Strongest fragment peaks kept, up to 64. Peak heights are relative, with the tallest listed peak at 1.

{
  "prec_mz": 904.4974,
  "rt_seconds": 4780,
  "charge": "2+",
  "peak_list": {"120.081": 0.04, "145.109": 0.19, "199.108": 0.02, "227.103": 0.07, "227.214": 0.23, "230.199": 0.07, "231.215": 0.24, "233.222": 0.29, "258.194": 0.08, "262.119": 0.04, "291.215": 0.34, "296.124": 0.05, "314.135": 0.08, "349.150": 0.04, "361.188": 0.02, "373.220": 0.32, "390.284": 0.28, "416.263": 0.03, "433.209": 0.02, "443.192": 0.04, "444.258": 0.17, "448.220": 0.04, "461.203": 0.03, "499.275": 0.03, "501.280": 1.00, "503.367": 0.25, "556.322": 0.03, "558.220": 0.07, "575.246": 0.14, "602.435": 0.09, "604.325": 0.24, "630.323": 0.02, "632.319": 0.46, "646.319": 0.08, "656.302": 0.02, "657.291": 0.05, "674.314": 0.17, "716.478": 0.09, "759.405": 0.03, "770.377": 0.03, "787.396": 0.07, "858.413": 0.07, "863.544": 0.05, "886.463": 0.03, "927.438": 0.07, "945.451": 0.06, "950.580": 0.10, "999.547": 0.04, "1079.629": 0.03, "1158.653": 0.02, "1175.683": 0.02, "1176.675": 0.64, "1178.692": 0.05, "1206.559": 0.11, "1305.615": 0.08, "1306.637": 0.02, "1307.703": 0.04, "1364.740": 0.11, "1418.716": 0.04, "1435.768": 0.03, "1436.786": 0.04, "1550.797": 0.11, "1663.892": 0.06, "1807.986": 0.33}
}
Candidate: [iTRAQ4plex]-IDAGMPESFNVLVK[iTRAQ4plex] (confidence 99%)
Molecular formula: C76[13C]6H134N18[15N]2O23S
Monoisotopic mass: 1806.9793 Da
Bonds covered: 13 of 13
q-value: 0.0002
Measured neutral mass: 1806.980 Da
What each peak is:
m/z 291.215: y1
m/z 390.284: y2
m/z 503.367: y3
m/z 602.435: y4
m/z 716.478: y5
m/z 863.544: y6
m/z 950.580: y7
m/z 1079.629: y8
m/z 1176.675: y9
m/z 1307.703: y10
m/z 1364.740: y11
m/z 1435.768: y12
m/z 1550.797: y13
m/z 258.194: b1
m/z 373.220: b2
m/z 444.258: b3
m/z 501.280: b4
m/z 632.319: b5
m/z 858.413: b7
m/z 945.451: b8
m/z 1206.559: b10
m/z 1305.615: b11
m/z 1418.716: b12
m/z 1158.653: y9-H2O
m/z 927.438: b8-H2O
m/z 230.199: a1
m/z 416.263: a3
m/z 604.325: a5
m/z 1807.986: prec
m/z 199.108: PE-CO internal
m/z 227.103: PE internal
m/z 262.119: FN internal
m/z 296.124: PES-H2O internal
m/z 314.135: PES internal
m/z 349.150: SFN internal
m/z 361.188: FNV internal
m/z 448.220: SFNV internal
m/z 461.203: PESF internal
m/z 575.246: PESFN internal
m/z 674.314: PESFNV internal
m/z 120.081: imm F
m/z 145.109: whole tag

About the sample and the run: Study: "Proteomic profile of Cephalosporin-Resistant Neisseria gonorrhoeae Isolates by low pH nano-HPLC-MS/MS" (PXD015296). organism=Neisseria gonorrhoeae. Conditions of this sample: material: cells; medium: GC agar; time: 20 h growth; extract: whole-cell lysate, tryptic peptides; itraq channels: reference strain ATCC 49226 (114) and three cephalosporin-resistant clinical isolates (115, 116, 117). Proteins were digested with trypsin. Instrument: Q Exactive.